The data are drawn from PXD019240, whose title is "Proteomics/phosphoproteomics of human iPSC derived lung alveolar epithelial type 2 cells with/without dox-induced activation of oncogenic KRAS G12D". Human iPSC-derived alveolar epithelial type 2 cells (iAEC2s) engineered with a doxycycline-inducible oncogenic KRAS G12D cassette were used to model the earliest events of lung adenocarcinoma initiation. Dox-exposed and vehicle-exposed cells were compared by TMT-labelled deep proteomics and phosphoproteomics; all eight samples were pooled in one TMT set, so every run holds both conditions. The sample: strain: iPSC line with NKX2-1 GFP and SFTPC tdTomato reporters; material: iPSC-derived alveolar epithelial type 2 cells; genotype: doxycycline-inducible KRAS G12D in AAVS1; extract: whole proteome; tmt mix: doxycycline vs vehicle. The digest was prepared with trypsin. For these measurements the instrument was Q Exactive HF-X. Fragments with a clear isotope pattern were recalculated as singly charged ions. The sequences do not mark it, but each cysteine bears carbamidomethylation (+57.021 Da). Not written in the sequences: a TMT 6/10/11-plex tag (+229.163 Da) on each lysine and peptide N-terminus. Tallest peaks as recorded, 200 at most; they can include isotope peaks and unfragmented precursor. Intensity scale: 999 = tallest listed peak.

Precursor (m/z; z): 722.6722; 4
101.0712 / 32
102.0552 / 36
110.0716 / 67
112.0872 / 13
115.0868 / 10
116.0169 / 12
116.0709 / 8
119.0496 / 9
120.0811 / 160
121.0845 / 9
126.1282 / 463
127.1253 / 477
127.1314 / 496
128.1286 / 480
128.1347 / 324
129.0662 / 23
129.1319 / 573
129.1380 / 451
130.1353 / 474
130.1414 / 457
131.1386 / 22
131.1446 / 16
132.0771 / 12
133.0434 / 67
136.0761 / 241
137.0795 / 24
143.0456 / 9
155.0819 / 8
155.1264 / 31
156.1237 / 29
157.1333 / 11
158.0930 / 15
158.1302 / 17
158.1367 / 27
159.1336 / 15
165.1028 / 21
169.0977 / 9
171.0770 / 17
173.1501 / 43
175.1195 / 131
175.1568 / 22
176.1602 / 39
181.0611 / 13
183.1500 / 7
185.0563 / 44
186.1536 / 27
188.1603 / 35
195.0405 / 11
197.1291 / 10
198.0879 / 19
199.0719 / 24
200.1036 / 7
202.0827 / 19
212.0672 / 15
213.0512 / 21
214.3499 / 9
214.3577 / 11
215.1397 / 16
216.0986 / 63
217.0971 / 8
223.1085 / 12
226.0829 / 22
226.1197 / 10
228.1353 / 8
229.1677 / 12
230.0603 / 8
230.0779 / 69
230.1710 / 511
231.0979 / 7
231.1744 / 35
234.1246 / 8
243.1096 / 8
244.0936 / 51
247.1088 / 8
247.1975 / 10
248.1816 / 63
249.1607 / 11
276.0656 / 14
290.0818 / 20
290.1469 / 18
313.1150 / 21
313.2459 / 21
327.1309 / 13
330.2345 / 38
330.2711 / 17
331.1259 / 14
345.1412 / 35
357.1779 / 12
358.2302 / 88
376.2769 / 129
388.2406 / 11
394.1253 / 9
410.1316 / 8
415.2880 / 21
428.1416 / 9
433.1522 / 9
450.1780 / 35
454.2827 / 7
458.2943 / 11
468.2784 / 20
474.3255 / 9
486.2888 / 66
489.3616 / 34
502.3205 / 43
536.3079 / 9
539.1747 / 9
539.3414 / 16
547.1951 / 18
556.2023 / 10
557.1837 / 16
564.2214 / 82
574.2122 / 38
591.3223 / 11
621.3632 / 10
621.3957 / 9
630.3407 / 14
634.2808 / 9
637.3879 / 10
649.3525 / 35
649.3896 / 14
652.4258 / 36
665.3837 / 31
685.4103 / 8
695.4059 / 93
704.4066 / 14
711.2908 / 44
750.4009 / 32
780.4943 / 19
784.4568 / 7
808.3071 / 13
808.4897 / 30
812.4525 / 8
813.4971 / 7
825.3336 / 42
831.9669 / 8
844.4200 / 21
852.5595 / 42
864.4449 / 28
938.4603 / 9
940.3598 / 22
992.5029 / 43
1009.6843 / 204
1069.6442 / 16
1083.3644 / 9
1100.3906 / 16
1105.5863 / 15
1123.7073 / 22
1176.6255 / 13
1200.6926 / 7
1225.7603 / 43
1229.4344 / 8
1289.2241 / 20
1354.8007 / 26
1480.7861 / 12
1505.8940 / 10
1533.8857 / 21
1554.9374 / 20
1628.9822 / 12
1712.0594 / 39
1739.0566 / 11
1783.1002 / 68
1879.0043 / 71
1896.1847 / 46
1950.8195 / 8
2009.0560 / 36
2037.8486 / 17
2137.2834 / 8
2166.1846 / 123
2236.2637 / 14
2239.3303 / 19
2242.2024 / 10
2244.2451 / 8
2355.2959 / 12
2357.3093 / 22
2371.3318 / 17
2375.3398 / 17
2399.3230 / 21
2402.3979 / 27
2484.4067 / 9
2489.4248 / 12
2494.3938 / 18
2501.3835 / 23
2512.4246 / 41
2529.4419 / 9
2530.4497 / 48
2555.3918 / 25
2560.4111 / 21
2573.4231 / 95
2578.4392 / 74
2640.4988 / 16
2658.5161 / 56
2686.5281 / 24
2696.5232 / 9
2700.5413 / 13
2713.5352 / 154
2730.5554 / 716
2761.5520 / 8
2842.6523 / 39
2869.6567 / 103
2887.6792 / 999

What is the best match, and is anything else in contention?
{"QQYTNQLAKETDKYIK": 0.99}

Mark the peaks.
376.2769 → y1
489.3616 → y2
652.4258 → y3
1009.6843 → y4
1225.7603 → y6
1354.8007 → y7
1712.0594 → y8
1783.1002 → y9
1896.1847 → y10
1069.6442 → y12^2
2239.3303 → y13
2402.3979 → y14
2530.4497 → y15
358.2302 → b1
486.2888 → b2
649.3525 → b3
750.4009 → b4
864.4449 → b5
992.5029 → b6
1105.5863 → b7
1176.6255 → b8
1533.8857 → b9
831.9669 → b10^2
1879.0043 → b12
2236.2637 → b13
2399.3230 → b14
2512.4246 → b15
468.2784 → b2-H2O
2494.3938 → b15-H2O
330.2345 → a1
458.2943 → a2
621.3632 → a3
1505.8940 → a9
2371.3318 → a14
2484.4067 → a15
2887.6792 → precursor
101.0712 → imm. Q
102.0552 → imm. E
136.0761 → imm. Y
230.1710 → tag ion
126.1282 → reporter ion
127.1253 → reporter ion
127.1314 → reporter ion
128.1286 → reporter ion
128.1347 → reporter ion
129.1319 → reporter ion
129.1380 → reporter ion
130.1353 → reporter ion
130.1414 → reporter ion
131.1386 → reporter ion
131.1446 → reporter ion
137.0795 → imm. Y M+1
231.1744 → tag ion M+1